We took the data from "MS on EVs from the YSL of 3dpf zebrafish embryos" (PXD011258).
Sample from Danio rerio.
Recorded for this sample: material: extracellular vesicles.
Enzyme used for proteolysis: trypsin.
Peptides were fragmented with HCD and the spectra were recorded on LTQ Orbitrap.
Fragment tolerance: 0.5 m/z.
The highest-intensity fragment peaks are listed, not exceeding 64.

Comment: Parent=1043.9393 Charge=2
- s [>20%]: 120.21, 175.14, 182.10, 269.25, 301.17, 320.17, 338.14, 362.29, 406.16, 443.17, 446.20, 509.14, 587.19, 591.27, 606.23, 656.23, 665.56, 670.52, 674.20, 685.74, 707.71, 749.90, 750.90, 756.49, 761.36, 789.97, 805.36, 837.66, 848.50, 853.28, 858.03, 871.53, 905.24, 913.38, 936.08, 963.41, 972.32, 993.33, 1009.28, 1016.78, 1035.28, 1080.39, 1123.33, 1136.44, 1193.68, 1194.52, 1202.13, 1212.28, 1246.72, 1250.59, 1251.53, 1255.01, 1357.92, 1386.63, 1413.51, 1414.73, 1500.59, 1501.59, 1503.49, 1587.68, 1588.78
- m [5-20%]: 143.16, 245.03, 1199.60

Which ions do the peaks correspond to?
y1+: 182.10
y2+: 269.25
y4+: 443.17
y6+: 587.19
y7+: 674.20
b2+: 143.16
b9+: 761.36
b11+: 905.24
b14+: 1136.44
b16+: 1250.59
b17+: 1413.51
b18+: 1500.59
b18++: 750.90
b19+: 1587.68
y3-H2O+: 338.14
y7-H2O+: 656.23
y18-H2O++: 789.97
precursor-H2O++: 1035.28
F immonium: 120.21
b18+ M+1: 1501.59

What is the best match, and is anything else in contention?
AAFGGSGGRGSSSGGGYSSGSSSY, almost certain, 99%

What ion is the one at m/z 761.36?
What appears at m/z 761.36 is b9+, namely the first 9 residues (AAFGGSGGR), charge 1+.

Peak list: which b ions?
b2, b9, b11, b14, b16, b17, b18 and b19.

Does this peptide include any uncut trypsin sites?
Missed cleavage count: 1; located after R9.